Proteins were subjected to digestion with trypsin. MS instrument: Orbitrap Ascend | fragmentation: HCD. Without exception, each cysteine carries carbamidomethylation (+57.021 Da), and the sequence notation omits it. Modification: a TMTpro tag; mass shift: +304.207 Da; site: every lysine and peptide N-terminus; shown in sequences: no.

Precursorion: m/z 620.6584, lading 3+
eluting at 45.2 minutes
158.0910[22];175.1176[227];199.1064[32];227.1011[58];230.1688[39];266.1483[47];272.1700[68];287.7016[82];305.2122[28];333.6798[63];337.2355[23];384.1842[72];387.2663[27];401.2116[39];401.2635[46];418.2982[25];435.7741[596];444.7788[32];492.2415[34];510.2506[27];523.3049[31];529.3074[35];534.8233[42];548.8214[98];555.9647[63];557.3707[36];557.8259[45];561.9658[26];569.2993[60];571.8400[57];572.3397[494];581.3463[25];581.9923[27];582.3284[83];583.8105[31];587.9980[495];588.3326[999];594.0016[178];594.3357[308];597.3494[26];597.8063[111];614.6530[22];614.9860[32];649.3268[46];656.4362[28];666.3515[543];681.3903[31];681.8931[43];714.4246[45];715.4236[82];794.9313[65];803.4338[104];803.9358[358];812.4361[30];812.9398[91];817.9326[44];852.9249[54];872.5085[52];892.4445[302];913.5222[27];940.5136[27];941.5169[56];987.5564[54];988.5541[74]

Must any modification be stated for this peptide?
Yes, phosphorylation on S5.

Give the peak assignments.
y1 +R at 175.1176 | y3 +PE at 401.2116 | y5 +PA at 569.2993 | y6 +P at 666.3515 | y6++ at 333.6798 | y8 +PE at 892.4445 | b1 +L at 418.2982 | b2++ +R at 287.7016 | b3++ +V at 337.2355 | b4++ +Q at 401.2635 | b7++ +S[Phospho]PE at 597.8063 | y1-NH3 at 158.0910 | y3-NH3 at 384.1842 | y6-NH3 at 649.3268 | b2-NH3 at 557.3707 | b3-NH3 at 656.4362 | b5-H3PO4++ at 435.7741 | b7-H3PO4++ at 548.8214 | b8-H3PO4++ at 597.3494 | b10-H3PO4++ at 681.3903 | precursor-H3PO4+++ at 587.9980 | precursor-H2O+++ at 614.6530 | precursor-NH3+++ at 614.9860 | int. PE-CO at 199.1064 | int. PE at 227.1011 | int. PPA at 266.1483 | int. PEPPA at 492.2415 | whole tag at 305.2122 | precursor-H3PO4+++ isotope at 588.3326 | b10-H3PO4++ isotope at 681.8931

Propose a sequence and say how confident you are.
LRVQS[Phospho]PEPPAPER
Certainty: 99%
Not ruled out: nothing close

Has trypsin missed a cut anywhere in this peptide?
The chain stayed uncut after R2, which makes 1.

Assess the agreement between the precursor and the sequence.
Theory gives m/z 620.6615; the error is then -5.0 ppm.

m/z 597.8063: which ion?
The peak at m/z 597.8063 is the ion b7++, which here means the first 7 residues (LRVQSPE), charge 2+.

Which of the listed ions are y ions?
y1, y3, y5, y6 and y8.